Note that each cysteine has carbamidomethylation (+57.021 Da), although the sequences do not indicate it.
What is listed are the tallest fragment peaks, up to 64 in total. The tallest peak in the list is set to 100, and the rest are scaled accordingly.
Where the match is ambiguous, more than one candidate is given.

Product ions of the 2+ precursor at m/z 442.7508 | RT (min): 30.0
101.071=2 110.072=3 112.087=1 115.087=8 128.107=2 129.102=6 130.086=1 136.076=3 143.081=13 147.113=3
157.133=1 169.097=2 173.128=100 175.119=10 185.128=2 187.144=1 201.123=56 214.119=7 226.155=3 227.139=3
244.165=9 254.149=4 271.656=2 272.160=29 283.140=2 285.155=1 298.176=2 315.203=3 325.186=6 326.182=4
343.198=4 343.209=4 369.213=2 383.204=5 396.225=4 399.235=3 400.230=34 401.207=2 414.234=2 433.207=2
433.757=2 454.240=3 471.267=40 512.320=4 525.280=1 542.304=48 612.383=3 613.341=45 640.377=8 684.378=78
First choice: SLAAAAGPAR
ID confidence: 99%
Close rivals: none in contention
Modified residues: none
Chemical formula: C37H65N13O12
Precursor error: -0.6 ppm
Share of listed intensity explained: 91%
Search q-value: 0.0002
Protein: G-rich sequence factor 1 (Grsf1, Q8C5Q4)
Residues: 105-114
Organism: Mus musculus
Peak assignments:
mz,ion
175.119,y1 +R
343.209,y3 +PA
400.230,y4 +G
471.267,y5 +A
542.304,y6 +A
271.656,y6++
613.341,y7 +A
684.378,y8 +A
399.235,y9++ +L
201.123,b2 +SL
272.160,b3 +A
343.198,b4 +A
414.234,b5 +A
326.182,y3-NH3
383.204,y4-NH3
454.240,y5-NH3
525.280,y6-NH3
254.149,b3-H2O
325.186,b4-H2O
396.225,b5-H2O
173.128,a2
244.165,a3
315.203,a4
115.087,int(AA-CO)
143.081,int(AA)
157.133,int(LA-CO)
169.097,int(PA)
185.128,int(LA)
214.119,int(AAA)
285.155,int(AAAA)
112.087,imm(R-NH3)

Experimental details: In terms of species, the sample is from Mus musculus. The sample: strain: mHippoE-2; material: hippocampal cell line lysate; extract: RNA pulldown, streptavidin-agarose, biotin elution. Cleavage enzyme: trypsin. For these measurements the instrument was Q Exactive HF.